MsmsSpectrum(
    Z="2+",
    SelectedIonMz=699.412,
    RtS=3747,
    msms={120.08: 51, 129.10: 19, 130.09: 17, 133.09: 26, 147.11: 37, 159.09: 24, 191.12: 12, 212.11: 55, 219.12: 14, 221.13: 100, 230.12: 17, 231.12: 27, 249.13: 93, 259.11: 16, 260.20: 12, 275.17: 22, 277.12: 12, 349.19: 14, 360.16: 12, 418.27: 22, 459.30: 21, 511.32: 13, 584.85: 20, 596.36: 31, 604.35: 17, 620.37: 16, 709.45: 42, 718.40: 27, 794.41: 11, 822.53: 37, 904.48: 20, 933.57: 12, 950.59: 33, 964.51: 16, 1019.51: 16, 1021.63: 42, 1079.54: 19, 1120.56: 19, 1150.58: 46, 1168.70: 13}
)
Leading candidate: GTAFAQILHALGAK
How sure: near certain, 99%
Mods: none
Molecular formula: C64H104N18O17
Calculated mass: 1396.7827 Da
Backbone bonds with an ion: 10 of 13
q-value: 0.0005
Neutral mass: 1396.809 Da
Peptide ends: one end was not made by the enzyme
Matched peaks: 120.08 immonium F, 129.10 y1-H2O, 130.09 y1-NH3, 147.11 y1, 191.12 internal AF-CO, 212.11 b3-H2O, 219.12 internal AF, 230.12 b3, 275.17 y3, 459.30 y5, 511.32 y10++, 584.85 y11++, 596.36 y6, 620.37 y12++, 709.45 y7, 822.53 y8, 933.57 y9-NH3, 950.59 y9, 1021.63 y10, 1168.70 y11

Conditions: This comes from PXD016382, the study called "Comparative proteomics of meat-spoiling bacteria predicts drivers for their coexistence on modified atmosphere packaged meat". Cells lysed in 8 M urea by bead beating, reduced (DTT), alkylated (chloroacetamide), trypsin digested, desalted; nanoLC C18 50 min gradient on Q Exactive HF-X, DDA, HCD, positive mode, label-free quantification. The sample: material: bacterial cells; medium: meat simulation medium; time: exponential growth phase. Enzyme used for proteolysis: trypsin. Precursors were fragmented using HCD; instrument: Q Exactive HF-X.